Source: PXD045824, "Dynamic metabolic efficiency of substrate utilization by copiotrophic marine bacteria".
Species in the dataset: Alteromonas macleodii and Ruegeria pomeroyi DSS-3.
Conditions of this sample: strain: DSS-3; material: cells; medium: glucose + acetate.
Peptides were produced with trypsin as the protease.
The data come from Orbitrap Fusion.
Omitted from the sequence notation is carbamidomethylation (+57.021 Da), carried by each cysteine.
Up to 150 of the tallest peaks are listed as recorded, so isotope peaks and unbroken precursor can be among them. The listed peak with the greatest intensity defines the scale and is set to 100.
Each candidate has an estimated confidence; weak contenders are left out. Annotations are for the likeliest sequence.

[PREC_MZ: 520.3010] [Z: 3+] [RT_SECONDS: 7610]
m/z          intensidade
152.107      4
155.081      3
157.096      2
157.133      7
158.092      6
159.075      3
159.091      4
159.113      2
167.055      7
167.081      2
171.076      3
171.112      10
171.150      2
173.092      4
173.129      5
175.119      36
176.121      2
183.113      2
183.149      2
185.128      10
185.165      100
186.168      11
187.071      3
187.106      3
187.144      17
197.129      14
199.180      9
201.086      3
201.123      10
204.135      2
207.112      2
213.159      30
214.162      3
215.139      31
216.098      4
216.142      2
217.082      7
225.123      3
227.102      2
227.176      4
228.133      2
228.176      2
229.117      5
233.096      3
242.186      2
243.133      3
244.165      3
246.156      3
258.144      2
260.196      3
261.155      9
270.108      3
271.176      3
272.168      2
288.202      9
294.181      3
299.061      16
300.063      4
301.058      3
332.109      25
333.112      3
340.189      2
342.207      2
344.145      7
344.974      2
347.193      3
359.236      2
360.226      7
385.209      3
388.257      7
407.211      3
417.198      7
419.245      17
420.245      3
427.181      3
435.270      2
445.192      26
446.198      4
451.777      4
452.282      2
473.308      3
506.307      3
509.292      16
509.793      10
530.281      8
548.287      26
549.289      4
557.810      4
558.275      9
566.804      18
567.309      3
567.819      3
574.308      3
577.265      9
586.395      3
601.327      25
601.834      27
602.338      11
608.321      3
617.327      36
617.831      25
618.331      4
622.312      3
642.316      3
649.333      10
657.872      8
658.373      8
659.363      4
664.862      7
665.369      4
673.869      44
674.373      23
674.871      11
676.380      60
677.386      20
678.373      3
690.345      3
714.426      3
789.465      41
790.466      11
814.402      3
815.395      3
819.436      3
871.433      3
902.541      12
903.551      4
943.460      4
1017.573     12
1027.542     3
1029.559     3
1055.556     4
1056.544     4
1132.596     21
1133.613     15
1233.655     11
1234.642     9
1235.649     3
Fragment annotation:
158.092  y1-NH3
175.119  y1
176.121  y1 M+1
185.165  a2
186.168  a2 M+1
187.144  int LT-CO
197.129  int LT-H2O
199.180  int LI-CO
201.123  int DL-CO
213.159  b2
214.162  b2 M+1
215.139  int LT
216.142  int LT M+1
217.082  int TD
227.176  int LI
229.117  int DL
242.186  int IK
258.144  int KE
271.176  y2-NH3
288.202  y2
332.109  int TDD
333.112  int TDD M+1
344.145  int DDL
419.245  y3
420.245  y3 M+1
445.192  int LTDD
446.198  int LTDD M+1
451.777  y7++
452.282  y7++ M+1
506.307  b9++
509.292  y8++
509.793  y8++ M+1
548.287  y4
549.289  y4 M+1
566.804  y9++
567.309  y9++ M+1
608.321  y10-H2O++
617.327  y10++
617.831  y10++ M+1
618.331  y10++ M+2
664.862  y11-H2O++
665.369  y11-H2O++ M+1
673.869  y11++
674.373  y11++ M+1
674.871  y11++ M+2
676.380  y5
677.386  y5 M+1
789.465  y6
790.466  y6 M+1
902.541  y7
903.551  y7 M+1
1017.573  y8
1132.596  y9
1233.655  y10
ID: LVLTDDLIKEMLR
Posterior probability: 99%
Molecular formula: C69H123N17O21S
Calculated mass: 1557.8800 Da
Explained intensity: 67%
Cleavages seen: 11 of 12
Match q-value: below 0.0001
Protein: Ribosome maturation factor RimP (rimP, Q5LWL1)
Residues: 158-170
Protein's organism: Ruegeria pomeroyi
Precursor neutral mass: 1557.881 Da
Order not fixed by the main ion series: L1-V2